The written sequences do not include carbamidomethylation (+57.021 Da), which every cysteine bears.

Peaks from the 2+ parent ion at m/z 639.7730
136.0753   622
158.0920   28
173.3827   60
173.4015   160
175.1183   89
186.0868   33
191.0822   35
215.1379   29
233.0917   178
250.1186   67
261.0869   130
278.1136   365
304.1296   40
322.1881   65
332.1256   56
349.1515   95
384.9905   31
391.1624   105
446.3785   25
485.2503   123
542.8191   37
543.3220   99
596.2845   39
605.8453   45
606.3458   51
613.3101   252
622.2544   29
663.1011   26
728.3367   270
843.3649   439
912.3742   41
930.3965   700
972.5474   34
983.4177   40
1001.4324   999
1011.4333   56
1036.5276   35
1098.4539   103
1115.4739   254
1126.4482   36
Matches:
- YNASDDQYFR (99%)
Chemical formula: C56H75N15O20
Monoisotopic mass: 1277.5313 Da
Precursor mass error: +0.1 ppm
Explained intensity: 81%
Organism: Ferrimicrobium acidiphilum
Observed mass: 1277.531 Da
Residues the ladder does not order: none
Ions assigned:
136.0753   622 imm. Y
158.0920   28 y1-NH3
173.3827   60 unknown
173.4015   160 unknown
175.1183   89 y1
186.0868   33 NA internal
191.0822   35 unknown
215.1379   29 unknown
233.0917   178 unknown
250.1186   67 a2
261.0869   130 b2-NH3
278.1136   365 b2
304.1296   40 unknown
322.1881   65 y2
332.1256   56 b3-NH3
349.1515   95 b3
384.9905   31 unknown
391.1624   105 unknown
446.3785   25 unknown
485.2503   123 y3
542.8191   37 unknown
543.3220   99 unknown
596.2845   39 y4-NH3
605.8453   45 unknown
606.3458   51 unknown
613.3101   252 y4
622.2544   29 unknown
663.1011   26 unknown
728.3367   270 y5
843.3649   439 y6
912.3742   41 unknown
930.3965   700 y7
972.5474   34 unknown
983.4177   40 y8-H2O
1001.4324   999 y8
1011.4333   56 unknown
1036.5276   35 unknown
1098.4539   103 y9-NH3
1115.4739   254 y9
1126.4482   36 unknown

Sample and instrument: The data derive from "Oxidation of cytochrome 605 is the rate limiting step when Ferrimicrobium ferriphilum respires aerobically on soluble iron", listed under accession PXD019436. organism=Ferrimicrobium acidiphilum DSM 19497. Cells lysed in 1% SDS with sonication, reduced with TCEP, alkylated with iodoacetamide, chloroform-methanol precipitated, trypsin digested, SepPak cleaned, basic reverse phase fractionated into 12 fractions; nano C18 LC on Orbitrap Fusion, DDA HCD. The protease here was trypsin. Instrument: Orbitrap Fusion, HCD.